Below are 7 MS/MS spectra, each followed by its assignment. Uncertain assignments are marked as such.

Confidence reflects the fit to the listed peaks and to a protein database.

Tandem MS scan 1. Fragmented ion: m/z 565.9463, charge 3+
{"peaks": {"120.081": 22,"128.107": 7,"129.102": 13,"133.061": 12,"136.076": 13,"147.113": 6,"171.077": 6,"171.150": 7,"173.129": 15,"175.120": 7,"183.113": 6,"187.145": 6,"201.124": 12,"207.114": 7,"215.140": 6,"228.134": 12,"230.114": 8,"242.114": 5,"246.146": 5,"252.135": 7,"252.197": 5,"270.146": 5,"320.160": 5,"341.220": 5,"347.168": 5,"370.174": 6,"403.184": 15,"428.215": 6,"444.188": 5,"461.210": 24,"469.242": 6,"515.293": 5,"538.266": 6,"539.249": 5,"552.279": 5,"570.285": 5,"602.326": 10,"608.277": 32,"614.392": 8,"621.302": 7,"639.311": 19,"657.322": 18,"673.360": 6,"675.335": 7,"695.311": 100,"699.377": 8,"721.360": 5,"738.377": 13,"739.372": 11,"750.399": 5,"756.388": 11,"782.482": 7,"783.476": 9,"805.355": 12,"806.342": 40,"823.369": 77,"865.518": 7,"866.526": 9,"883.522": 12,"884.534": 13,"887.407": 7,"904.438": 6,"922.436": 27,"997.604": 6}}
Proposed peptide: VTQGTTSVVQSFNRGD (prob. 99%)
Modified residues: none
Specificity: one end was not made by the enzyme
Stretches of unproven order: V1-T2, Q3-S7, R14-D16
Peak labels:
347.168 → y3
461.210 → y4
608.277 → y5
695.311 → y6
823.369 → y7
922.436 → y8
201.124 → b2
675.335 → b7
444.188 → y4-NH3
805.355 → y7-H2O
806.342 → y7-NH3
403.184 → y7-H2O++
183.113 → b2-H2O
469.242 → b5-H2O
570.285 → b6-H2O
657.322 → b7-H2O
756.388 → b8-H2O
173.129 → a2
228.134 → VQ internal
230.114 → TQ internal
120.081 → imm F

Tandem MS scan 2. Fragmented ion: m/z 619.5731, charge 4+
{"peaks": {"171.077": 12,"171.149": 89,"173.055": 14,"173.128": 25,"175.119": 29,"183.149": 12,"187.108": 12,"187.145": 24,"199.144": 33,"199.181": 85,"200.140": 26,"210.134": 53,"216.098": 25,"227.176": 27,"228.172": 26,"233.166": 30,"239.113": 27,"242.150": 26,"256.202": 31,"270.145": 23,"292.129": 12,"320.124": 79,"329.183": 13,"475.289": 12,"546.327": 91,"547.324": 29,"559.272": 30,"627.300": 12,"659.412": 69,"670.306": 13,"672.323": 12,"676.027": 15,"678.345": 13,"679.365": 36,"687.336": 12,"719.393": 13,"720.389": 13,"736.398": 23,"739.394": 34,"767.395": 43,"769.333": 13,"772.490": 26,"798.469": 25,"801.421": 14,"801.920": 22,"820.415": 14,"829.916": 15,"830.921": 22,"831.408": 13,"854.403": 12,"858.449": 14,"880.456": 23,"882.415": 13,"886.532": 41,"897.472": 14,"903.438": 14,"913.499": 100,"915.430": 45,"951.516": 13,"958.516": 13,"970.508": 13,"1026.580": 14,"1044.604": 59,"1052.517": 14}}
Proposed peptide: N(deam)GFIQSLKDDPSQSANLLAEAKK (prob. 85%)
Modified residues: deamidation on N1
Taxon: Staphylococcus aureus
Stretches of unproven order: N1-G2, I4-D9, D10-Q13, S14-A15, E20-K23
Peak labels:
475.289 → y4
546.327 → y5
659.412 → y6
772.490 → y7
886.532 → y8
1044.604 → y10
736.398 → y14++
719.393 → y20+++
173.055 → b2
320.124 → b3
1026.580 → y10-H2O
292.129 → a3
329.183 → IQS internal

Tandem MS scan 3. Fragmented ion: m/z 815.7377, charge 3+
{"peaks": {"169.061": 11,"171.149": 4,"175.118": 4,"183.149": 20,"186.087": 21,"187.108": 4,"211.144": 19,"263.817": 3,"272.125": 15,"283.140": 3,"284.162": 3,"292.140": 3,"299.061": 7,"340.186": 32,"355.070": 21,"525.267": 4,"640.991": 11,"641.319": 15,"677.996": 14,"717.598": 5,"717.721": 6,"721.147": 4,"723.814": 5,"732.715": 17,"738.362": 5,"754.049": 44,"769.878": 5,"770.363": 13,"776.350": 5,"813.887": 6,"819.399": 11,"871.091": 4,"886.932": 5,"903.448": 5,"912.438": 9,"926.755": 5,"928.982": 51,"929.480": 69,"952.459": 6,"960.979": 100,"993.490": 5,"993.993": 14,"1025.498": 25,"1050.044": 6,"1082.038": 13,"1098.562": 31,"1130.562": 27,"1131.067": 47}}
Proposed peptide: GQPLEPK(cm)VYTM(ox)GPPREELSSR (prob. 35%)
Peak labels:
175.118 → y1
819.399 → y14++
912.438 → y15++
960.979 → y16++
1025.498 → y17++
1082.038 → y18++
1130.562 → y19++
754.049 → y19+++
186.087 → b2
283.140 → b3
525.267 → b5
903.448 → y15-H2O++
928.982 → y16-CH4SO++
952.459 → y16-NH3++
1050.044 → y18-CH4SO++
1098.562 → y19-CH4SO++
169.061 → b2-NH3
340.186 → PLE internal
929.480 → y16-CH4SO++ iso1
1131.067 → y19++ iso1

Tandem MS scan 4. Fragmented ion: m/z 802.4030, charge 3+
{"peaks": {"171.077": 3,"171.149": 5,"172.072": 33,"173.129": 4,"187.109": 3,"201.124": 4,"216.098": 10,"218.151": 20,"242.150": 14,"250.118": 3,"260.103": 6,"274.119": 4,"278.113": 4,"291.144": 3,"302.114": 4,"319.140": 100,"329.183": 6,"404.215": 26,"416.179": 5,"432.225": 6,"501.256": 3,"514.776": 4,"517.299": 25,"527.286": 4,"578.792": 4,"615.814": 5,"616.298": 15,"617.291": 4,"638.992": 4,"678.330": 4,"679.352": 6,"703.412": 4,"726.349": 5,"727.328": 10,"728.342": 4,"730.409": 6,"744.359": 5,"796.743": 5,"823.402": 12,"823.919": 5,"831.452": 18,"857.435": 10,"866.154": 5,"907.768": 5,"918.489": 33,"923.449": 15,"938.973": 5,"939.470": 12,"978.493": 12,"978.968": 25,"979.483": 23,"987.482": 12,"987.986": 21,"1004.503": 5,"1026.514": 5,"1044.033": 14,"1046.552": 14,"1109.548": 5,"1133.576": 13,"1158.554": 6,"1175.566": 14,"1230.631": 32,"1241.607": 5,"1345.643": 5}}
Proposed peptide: NGFIQSLK(cam)DDPSQSTNVLGEAK (prob. 35%); alternatively NGFIQSLKD(cam)DPSQSTNVLGEAK (prob. 30%); alternatively NGFIQSLKDD(cam)PSQSTNVLGEAK (prob. 15%)
Peak labels for the leading candidate:
218.151 → y2
404.215 → y4
517.299 → y5
730.409 → y7
831.452 → y8
918.489 → y9
1046.552 → y10
1133.576 → y11
1230.631 → y12
615.814 → y12++
1345.643 → y13
823.402 → y15++
923.449 → y17++
987.482 → y18++
1044.033 → y19++
172.072 → b2
319.140 → b3
432.225 → b4
1175.566 → b10
744.359 → b13++
201.124 → y2-NH3
329.183 → y3-H2O
514.776 → y10-H2O++
978.493 → y18-H2O++
978.968 → y18-NH3++
302.114 → b3-NH3
1158.554 → b10-NH3
291.144 → a3
216.098 → QS internal
242.150 → IQ internal
416.179 → K(cam)DD internal
987.986 → y18++ iso1

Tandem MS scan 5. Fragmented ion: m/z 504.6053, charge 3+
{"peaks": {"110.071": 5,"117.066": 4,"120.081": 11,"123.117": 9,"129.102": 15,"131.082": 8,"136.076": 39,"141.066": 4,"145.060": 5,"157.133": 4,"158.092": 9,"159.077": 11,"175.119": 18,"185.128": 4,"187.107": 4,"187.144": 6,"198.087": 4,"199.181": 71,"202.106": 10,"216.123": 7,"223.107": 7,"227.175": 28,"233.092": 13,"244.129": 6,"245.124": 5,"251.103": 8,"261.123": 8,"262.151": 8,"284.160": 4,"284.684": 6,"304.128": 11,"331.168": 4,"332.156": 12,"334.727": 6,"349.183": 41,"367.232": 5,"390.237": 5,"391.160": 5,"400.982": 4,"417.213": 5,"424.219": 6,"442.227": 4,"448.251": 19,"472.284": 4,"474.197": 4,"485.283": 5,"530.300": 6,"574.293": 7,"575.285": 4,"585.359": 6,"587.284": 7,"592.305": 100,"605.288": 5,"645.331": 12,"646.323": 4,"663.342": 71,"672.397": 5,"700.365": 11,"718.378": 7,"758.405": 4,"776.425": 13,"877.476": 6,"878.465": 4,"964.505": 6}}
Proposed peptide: LIYSASTLASGVSSR (prob. 99%)
Modified residues: none
Specificity: one end was not made by the enzyme
Stretches of unproven order: S4-A5, S10-G11
Peak labels:
175.119 → y1
262.151 → y2
349.183 → y3
448.251 → y4
592.305 → y6
663.342 → y7
776.425 → y8
877.476 → y9
964.505 → y10
227.175 → b2
390.237 → b3
158.092 → y1-NH3
245.124 → y2-NH3
332.156 → y3-NH3
574.293 → y6-H2O
645.331 → y7-H2O
530.300 → b5-H2O
718.378 → b7-H2O
199.181 → a2
117.066 → SG-CO internal
131.082 → SA-CO internal
141.066 → SA-H2O internal
145.060 → SG internal
157.133 → LA-CO internal
159.077 → SA internal
185.128 → LA internal
187.107 → VS internal
223.107 → YS-CO internal
233.092 → YS-H2O internal
244.129 → SGV internal
251.103 → YS internal
136.076 → imm Y

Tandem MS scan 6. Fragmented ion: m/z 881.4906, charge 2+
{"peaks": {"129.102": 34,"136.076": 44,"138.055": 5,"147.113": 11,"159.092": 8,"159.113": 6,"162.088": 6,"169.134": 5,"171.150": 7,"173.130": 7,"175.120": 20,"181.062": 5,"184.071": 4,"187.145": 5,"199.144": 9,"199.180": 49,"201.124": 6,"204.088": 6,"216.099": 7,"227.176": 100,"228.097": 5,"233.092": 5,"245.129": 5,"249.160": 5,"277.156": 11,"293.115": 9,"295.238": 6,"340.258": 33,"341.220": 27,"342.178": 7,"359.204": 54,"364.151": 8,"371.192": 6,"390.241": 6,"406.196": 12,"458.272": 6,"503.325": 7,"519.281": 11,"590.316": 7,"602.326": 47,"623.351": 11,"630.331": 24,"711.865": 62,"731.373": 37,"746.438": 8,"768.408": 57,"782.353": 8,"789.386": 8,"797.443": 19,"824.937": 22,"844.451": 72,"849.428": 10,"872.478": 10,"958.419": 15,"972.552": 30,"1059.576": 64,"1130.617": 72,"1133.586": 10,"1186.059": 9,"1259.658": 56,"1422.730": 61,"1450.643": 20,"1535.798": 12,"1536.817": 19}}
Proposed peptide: unassigned

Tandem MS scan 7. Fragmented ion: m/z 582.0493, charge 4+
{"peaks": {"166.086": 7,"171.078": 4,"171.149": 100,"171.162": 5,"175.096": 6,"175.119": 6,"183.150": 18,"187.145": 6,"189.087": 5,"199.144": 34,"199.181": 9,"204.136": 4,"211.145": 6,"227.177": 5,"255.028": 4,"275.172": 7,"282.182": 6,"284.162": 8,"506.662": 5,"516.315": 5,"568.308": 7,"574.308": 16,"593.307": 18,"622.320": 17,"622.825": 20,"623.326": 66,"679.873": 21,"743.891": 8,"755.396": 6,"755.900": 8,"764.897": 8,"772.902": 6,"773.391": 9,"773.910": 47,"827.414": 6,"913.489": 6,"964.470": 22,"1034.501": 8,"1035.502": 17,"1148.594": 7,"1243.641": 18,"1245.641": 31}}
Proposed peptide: DALLDHDLALPLC(cam)LLM(ox)AQQR at M+3 (prob. 75%)
Peak labels:
175.119 → y1
1035.502 → y8
1148.594 → y9
1245.641 → y10
623.326 → y10++
679.873 → y11++
964.470 → b9
282.182 → ALP internal

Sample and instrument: Sampled organism(s): Homo sapiens. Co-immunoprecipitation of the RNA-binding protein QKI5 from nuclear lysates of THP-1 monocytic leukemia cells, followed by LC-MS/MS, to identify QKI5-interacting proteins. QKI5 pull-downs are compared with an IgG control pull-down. Sample conditions: strain: THP-1; material: nuclear lysate; treatment: IgG control immunoprecipitation. The digest was prepared with trypsin. Run on Q Exactive, fragmented with HCD.